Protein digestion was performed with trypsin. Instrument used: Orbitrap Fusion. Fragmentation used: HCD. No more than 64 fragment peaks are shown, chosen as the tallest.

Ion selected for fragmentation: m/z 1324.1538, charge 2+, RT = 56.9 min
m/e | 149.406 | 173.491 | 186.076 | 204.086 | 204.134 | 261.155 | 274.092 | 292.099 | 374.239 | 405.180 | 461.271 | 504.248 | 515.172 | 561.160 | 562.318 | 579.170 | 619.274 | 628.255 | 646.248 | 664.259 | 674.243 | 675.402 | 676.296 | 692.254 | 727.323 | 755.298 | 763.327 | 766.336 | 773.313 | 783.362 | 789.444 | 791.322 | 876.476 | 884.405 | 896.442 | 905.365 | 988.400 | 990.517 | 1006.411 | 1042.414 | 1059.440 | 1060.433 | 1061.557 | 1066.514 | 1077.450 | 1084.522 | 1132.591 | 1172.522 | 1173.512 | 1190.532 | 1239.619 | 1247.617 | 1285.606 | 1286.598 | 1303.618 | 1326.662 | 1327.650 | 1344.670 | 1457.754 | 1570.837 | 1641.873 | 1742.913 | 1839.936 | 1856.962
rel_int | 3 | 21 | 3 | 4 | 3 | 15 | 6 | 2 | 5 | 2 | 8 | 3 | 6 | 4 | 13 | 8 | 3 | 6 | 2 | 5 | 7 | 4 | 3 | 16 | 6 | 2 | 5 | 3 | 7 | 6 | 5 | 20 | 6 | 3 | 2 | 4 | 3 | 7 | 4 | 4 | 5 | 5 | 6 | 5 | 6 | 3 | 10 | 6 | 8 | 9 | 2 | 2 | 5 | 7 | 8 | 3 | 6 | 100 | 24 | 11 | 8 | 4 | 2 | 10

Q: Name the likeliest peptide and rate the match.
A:
- N[Deamidated]GDSGM[Oxidation]LVNTALLPDAANSNITSIGGK | 0.98

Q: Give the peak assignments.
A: 1344.670 -> y14, 1457.754 -> y15, 791.322 -> b8, 692.254 -> b7, 261.155 -> y3, 562.318 -> y6, 1570.837 -> y16, 1132.591 -> y12, 1856.962 -> y19, 1190.532 -> b12, 1173.512 -> b12-NH3, 461.271 -> y5, 1303.618 -> b13, 579.170 -> b6, 1641.873 -> y17, 773.313 -> b8-H2O, 1286.598 -> b13-NH3, 674.243 -> b7-H2O, 990.517 -> y10, 727.323 -> b8-CH4SO, 515.172 -> b6-CH4SO, 628.255 -> b7-CH4SO, 1327.650 -> y14-NH3, 1061.557 -> y11, 1172.522 -> b12-H2O, 1077.450 -> b11, 876.476 -> y9, 664.259 -> a7, 1059.440 -> b11-H2O, 763.327 -> a8, 374.239 -> y4, 1285.606 -> b13-H2O, 789.444 -> y8, 905.365 -> b9, 1742.913 -> y18, 561.160 -> b6-H2O, 1006.411 -> b10, 675.402 -> y7, 1326.662 -> y14-H2O, 988.400 -> b10-H2O, 204.134 -> y2, 1839.936 -> y19-NH3, 1239.619 -> b13-CH4SO, 1247.617 -> y13, 405.180 -> int(SGM[Oxidation]L)

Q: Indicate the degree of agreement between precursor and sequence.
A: The m/z should be 1324.1476 in theory, so the error is +4.7 ppm.